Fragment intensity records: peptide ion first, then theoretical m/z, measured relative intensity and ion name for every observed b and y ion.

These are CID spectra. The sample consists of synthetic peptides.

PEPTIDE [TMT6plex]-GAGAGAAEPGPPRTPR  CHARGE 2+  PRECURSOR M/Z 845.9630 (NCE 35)
1. 272.172 (200) y2
2. 287.192 (100) b1
3. 358.229 (300) b2
4. 373.219 (200) y3
5. 415.250 (300) b3
6. 439.254 (300) y8(2+)
7. 486.287 (400) b4
8. 543.309 (400) b5
9. 603.323 (300) y12(2+)
10. 614.346 (800) b6
11. 626.373 (200) y5
12. 638.841 (100) y13(2+)
13. 659.857 (200) b13(2+)
14. 667.352 (300) y14(2+)
15. 685.383 (1300) b7
16. 702.871 (300) y15(2+)
17. 710.381 (200) b14(2+)
18. 723.426 (500) y6
19. 758.907 (900) b15(2+)
20. 780.448 (200) y7
21. 814.426 (10000) b8
22. 877.500 (5498) y8
23. 968.500 (600) b10
24. 1006.543 (200) y9
25. 1077.580 (100) y10
26. 1205.639 (200) y12
27. 1276.676 (100) y13
28. 1318.707 (400) b13
29. 1419.754 (200) b14
30. 1516.807 (400) b15

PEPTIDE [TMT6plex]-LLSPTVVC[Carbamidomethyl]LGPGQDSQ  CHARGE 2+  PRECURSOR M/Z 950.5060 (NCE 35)
1. 343.254 (600) b1
2. 349.135 (100) y3
3. 456.338 (1300) b2
4. 477.194 (100) y4
5. 543.370 (1300) b3
6. 631.268 (3899) y6
7. 688.290 (10000) y7
8. 741.471 (800) b5
9. 801.374 (1700) y8
10. 840.539 (5601) b6
11. 939.608 (7300) b7
12. 961.404 (2000) y9
13. 1060.473 (4900) y10
14. 1099.638 (1899) b8
15. 1159.541 (700) y11
16. 1212.722 (8901) b9
17. 1260.589 (500) y12
18. 1269.744 (4399) b10
19. 1357.642 (1000) y13
20. 1423.818 (100) b12
21. 1444.674 (900) y14
22. 1551.877 (400) b13
23. 1557.758 (200) y15
24. 1666.904 (200) b14

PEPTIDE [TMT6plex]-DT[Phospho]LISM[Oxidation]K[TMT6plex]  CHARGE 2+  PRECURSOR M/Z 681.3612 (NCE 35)
1. 345.197 (2700) b1
2. 376.276 (1400) y1
3. 509.266 (100) y6(2+)
4. 523.311 (800) y2
5. 526.211 (4399) b2
6. 610.343 (5098) y3
7. 639.295 (800) b3
8. 723.427 (2600) y4
9. 752.379 (4299) b4
10. 836.511 (10000) y5
11. 839.411 (200) b5
12. 986.447 (200) b6
13. 1017.525 (1200) y6